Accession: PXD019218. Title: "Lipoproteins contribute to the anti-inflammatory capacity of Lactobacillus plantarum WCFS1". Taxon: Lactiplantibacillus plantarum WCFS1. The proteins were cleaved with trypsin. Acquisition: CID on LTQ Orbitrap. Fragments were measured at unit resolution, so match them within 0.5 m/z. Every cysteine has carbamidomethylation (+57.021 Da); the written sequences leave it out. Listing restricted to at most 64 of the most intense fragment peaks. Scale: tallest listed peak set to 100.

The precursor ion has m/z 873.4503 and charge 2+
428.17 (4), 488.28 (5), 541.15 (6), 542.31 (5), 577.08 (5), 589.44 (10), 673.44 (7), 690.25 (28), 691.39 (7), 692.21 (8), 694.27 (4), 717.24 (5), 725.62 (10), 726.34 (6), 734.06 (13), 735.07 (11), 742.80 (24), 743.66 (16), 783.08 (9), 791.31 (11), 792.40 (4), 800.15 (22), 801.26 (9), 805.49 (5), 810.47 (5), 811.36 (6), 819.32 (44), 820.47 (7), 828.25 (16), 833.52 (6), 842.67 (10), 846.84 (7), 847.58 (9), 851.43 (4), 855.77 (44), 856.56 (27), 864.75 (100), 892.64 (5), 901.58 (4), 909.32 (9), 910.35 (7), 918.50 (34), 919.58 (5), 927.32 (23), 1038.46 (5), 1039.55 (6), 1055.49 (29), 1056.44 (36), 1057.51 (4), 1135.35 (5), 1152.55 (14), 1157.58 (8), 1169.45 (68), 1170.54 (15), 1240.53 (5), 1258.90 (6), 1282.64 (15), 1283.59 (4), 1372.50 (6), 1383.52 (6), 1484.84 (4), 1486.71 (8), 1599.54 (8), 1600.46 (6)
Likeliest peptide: FNTTINHVETTNNIK (99%)
Monoisotopic mass: 1744.8744 Da
Explained intensity: 67%
Bonds covered: 13 of 14
Protein: Extracellular transglycosylase, with LysM peptidoglycan binding domain (lp_3014, F9USE1)
Protein positions: 47-61
Measured neutral mass: 1744.886 Da
Residues whose order the peaks leave open: F1-N2
Identified fragments:
mz,ion
864.75,p-H2O^2
1169.45,y10
819.32,y7
1056.44,b9
918.50,y8
1055.49,y9
690.25,y6
742.80,y13^2
927.32,b8
828.25,b7
1282.64,y11
1170.54,y10 iso1
1152.55,y10-NH3
734.06,y13-H2O^2
589.44,y5
909.32,b8-H2O
1157.58,b10
1486.71,b13
1599.54,b14
692.21,y12^2
820.47,y7 iso1
1600.46,b14 iso1
1383.52,y12
1372.50,b12
1039.55,b9-NH3
811.36,b7-NH3
810.47,b7-H2O
488.28,y4
919.58,y8 iso1
1240.53,b11-H2O
577.08,b5
1283.59,y11 iso1
1057.51,b9 iso1
1484.84,y13